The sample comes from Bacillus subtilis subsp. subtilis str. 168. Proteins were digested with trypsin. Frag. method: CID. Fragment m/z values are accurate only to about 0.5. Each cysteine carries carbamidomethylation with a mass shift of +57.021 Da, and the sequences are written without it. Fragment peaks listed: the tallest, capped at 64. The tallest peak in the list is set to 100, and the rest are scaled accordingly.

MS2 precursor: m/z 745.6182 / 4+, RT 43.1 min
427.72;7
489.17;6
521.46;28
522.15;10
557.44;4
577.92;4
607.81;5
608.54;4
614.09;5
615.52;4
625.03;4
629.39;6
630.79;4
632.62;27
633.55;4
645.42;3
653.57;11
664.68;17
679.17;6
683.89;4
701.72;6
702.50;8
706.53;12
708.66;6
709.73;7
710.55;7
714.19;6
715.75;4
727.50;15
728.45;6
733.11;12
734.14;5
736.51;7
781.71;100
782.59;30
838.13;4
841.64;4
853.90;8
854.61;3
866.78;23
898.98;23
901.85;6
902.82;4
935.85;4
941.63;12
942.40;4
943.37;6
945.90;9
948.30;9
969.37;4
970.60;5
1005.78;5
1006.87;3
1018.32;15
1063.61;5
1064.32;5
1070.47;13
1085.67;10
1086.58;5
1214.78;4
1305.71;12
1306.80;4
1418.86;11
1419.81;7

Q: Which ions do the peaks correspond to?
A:
y7	854.61
y11	1214.78
y12 2+	664.68
y13 2+	733.11
y14 2+	781.71
y14 3+	521.46
y15 2+	838.13
y16 2+	866.78
y17 2+	948.30
y17 3+	632.62
y18 2+	1005.78
y19 2+	1070.47
b6	629.39
b8	841.64
b9	970.60
b10	1085.67
b11 2+	625.03
b12	1305.71
b12 2+	653.57
b13	1418.86
b20 2+	1063.61
y6-NH3	706.53
b10 isotope	1086.58
b12 isotope	1306.80
b13 isotope	1419.81

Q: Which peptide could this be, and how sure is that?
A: GTQGERIVEDYGIPHISTGDMFRAAMK
Certainty: very strong, 99%

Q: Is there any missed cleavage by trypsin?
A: 2, located after R6 and R23.

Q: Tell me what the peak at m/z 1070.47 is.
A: The peak at m/z 1070.47 is y19 2+: the last 19 residues (EDYGIPHISTGDMFRAAMK), charge 2+.

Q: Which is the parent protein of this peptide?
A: Adenylate kinase (adk, P16304), residues 14 to 40.

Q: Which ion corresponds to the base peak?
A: That's y14 2+ at m/z 781.71, in other words the last 14 residues (PHISTGDMFRAAMK), charge 2+.